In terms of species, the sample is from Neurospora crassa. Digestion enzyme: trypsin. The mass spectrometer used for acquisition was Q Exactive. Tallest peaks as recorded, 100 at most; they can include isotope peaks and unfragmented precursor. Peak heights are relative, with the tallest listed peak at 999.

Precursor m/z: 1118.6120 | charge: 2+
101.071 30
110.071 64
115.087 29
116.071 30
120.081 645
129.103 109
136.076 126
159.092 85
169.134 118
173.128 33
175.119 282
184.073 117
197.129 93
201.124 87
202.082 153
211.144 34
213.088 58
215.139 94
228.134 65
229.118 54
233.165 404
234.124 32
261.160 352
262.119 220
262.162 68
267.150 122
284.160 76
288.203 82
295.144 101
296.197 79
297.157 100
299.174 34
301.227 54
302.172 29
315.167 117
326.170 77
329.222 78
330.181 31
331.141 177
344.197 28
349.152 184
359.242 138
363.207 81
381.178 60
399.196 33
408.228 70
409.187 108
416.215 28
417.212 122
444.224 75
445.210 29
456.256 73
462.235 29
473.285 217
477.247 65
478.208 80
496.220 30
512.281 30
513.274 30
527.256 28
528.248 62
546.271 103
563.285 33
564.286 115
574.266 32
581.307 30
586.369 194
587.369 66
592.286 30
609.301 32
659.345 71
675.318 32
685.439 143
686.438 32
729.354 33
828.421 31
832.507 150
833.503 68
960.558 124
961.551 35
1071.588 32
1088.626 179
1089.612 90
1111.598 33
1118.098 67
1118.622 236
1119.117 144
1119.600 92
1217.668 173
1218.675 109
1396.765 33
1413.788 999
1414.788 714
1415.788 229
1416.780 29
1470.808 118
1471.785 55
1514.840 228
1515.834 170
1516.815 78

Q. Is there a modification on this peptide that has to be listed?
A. The answer is no.

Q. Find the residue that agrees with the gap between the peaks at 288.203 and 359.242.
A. Gap 71.039: alanine (A), residue mass 71.037.

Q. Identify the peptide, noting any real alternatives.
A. LFFNSLTPVEQQFVINAIR (prob. 99%)

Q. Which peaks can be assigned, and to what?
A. y(1) at 175.119, y(2) at 288.203, y(3) at 359.242, y(4) at 473.285, y(5) at 586.369, y(6) at 685.439, y(7) at 832.507, y(8) at 960.558, y(9) at 1088.626, y(10) at 1217.668, y(12) at 1413.788, y(13) at 1514.840, b(2) at 261.160, b(3) at 408.228, b(5) at 609.301, y(4)-NH3 at 456.256, y(9)-NH3 at 1071.588, y(12)-NH3 at 1396.765, b(5)-NH3 at 592.286, a(2) at 233.165, a(5) at 581.307, int(PV-CO) at 169.134, int(SL-CO) at 173.128, int(NS-H2O) at 184.073, int(PV) at 197.129, int(SL) at 201.124, int(NS) at 202.082, int(LT) at 215.139, int(IN) at 228.134, int(VE) at 229.118, int(FN-CO) at 234.124, int(FN) at 262.119, int(FF-CO) at 267.150, int(SLT-H2O) at 284.160, int(FF) at 295.144, int(NSL-H2O) at 297.157, int(INA) at 299.174, int(SLT) at 302.172, int(NSL) at 315.167, int(PVE) at 326.170, int(FNS-H2O) at 331.141, int(FNS) at 349.152, int(FFN) at 409.187, int(NSLT) at 416.215, int(FNSL) at 462.235, int(FFNS) at 496.220, int(PVEQQF) at 729.354, Imm-Q at 101.071, Imm-F at 120.081, b(2) 13C at 262.162, y(5) 13C at 587.369, y(6) 13C at 686.438, y(7) 13C at 833.503, y(10) 13C at 1218.675, y(12) 13C at 1414.788, y(12) 13C2 at 1415.788, y(12) 13C3 at 1416.780, y(13) 13C at 1515.834